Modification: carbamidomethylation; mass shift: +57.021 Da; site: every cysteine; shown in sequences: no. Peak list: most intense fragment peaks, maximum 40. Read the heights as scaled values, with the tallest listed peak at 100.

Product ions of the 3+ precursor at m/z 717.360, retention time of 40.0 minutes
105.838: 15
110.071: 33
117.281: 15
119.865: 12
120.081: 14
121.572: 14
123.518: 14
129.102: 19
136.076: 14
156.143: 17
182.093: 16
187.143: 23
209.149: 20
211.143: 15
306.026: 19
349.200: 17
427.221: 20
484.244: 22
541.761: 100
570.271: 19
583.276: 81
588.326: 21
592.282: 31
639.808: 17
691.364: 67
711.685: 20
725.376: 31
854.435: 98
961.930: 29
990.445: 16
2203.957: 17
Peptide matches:
#1 VRNAFHQNDTIYSLTSAGR: strong, 90%
Modified residues: none; Formula: C92H144N30O30; Bond coverage: 8 of 18; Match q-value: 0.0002; Protein: Cytochrome P450 4A11 (CYP4A11, Q02928); Location: 232-250; Organism: Homo sapiens; Precursor neutral mass: 2149.058 Da
Assigned peaks: y7 = 691.364, y8 = 854.435, b5 = 588.326, b6 = 725.376, b7^2+ = 427.221, b8^2+ = 484.244, b9^2+ = 541.761, b10^2+ = 592.282, b2-NH3^2+ = 120.081, b10-H2O^2+ = 583.276, b11-H2O^2+ = 639.808, p-NH3^3+ = 711.685, immonium H = 110.071, immonium Y = 136.076

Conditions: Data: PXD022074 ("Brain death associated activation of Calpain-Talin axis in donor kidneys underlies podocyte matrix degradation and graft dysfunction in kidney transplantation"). Source species: Homo sapiens. Sample details: run type: fraction series; material: kidney cortex biopsy, pooled; fraction: gel slice 14. Cleaved with trypsin. Instrument: Q Exactive HF.